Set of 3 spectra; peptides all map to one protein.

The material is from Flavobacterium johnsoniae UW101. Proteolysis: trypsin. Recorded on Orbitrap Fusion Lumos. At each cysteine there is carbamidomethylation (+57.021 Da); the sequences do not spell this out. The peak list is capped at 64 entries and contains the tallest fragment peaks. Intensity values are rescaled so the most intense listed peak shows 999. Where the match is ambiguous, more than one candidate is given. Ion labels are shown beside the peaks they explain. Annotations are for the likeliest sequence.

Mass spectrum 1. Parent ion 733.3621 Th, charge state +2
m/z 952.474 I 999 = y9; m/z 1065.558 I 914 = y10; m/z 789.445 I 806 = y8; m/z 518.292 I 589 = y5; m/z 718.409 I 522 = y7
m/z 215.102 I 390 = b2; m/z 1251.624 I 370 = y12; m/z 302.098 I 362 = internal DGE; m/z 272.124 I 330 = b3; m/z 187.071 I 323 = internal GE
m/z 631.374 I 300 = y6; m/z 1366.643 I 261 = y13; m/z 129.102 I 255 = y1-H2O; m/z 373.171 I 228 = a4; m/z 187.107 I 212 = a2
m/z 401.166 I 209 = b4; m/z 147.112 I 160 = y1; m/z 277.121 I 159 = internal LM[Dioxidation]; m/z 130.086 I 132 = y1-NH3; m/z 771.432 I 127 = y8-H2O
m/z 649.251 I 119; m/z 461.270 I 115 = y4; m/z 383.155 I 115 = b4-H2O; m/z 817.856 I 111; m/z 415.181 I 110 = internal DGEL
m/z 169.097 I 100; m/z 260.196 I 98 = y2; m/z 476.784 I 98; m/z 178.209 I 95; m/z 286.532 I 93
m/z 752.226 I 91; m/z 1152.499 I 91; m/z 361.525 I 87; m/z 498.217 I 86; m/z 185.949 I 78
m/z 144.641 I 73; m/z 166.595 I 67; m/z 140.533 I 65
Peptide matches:
#1 VDGELM[Dioxidation]ASLGNSIK - 90%

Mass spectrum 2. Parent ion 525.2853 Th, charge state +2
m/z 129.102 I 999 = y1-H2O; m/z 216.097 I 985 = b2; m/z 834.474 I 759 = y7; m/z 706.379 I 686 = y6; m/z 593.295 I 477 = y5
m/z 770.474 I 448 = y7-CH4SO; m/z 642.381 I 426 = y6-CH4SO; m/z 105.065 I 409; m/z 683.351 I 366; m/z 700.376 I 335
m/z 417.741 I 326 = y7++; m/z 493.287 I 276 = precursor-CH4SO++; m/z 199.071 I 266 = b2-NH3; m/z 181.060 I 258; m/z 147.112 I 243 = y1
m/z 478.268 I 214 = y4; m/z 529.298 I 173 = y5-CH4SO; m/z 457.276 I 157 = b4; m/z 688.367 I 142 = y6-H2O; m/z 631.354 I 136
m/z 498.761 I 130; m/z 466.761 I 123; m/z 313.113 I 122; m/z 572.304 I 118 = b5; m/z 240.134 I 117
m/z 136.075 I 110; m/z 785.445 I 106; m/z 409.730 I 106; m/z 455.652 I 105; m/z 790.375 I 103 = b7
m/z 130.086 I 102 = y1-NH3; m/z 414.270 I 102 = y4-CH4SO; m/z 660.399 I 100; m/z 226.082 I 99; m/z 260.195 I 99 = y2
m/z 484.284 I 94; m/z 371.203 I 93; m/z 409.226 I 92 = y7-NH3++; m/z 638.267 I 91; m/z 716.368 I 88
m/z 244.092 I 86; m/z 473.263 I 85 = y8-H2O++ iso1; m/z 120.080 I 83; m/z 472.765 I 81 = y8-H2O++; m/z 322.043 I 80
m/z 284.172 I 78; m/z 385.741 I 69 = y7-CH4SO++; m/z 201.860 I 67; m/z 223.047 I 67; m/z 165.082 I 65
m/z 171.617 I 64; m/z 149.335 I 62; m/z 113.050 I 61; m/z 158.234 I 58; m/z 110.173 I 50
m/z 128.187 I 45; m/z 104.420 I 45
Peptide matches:
#1 SQKLDAM[Oxidation]LK - 99%

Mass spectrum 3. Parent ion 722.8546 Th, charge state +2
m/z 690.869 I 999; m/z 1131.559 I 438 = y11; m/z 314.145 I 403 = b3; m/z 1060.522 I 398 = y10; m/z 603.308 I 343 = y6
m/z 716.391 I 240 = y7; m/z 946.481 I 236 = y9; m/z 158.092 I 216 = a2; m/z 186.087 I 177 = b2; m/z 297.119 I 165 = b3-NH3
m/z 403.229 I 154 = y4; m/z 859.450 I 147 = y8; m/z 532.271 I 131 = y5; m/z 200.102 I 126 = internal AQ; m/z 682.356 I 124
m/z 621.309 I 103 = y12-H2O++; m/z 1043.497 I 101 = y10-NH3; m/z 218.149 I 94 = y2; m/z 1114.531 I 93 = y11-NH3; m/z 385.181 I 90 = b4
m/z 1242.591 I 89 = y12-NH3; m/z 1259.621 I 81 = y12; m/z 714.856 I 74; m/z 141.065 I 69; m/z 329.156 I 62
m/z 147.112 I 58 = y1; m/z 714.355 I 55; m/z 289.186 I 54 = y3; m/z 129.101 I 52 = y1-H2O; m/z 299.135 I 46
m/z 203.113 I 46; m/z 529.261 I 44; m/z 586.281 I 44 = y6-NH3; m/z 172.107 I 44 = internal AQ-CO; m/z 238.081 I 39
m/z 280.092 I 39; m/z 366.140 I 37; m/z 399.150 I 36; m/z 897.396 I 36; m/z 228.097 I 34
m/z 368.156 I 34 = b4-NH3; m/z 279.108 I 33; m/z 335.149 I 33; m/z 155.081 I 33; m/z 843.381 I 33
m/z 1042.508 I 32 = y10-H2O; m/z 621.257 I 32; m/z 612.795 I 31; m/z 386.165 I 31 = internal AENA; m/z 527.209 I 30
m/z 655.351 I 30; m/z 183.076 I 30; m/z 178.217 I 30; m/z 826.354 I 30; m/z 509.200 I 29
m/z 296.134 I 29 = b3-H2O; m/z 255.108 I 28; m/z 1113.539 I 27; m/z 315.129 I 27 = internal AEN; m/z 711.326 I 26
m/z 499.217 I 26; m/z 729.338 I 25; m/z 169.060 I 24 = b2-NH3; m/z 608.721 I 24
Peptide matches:
#1 NAQANSE[Methyl]IAENAAK - 90%

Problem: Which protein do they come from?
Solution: GldL (gldL, A5FIS9).

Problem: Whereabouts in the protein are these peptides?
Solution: SQKLDAMLK (97-105), VDGELMASLGNSIK (109-122), NAQANSEIAENAAK (172-185).

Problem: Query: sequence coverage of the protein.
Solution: They account for 37 of the protein's 215 residues (17%).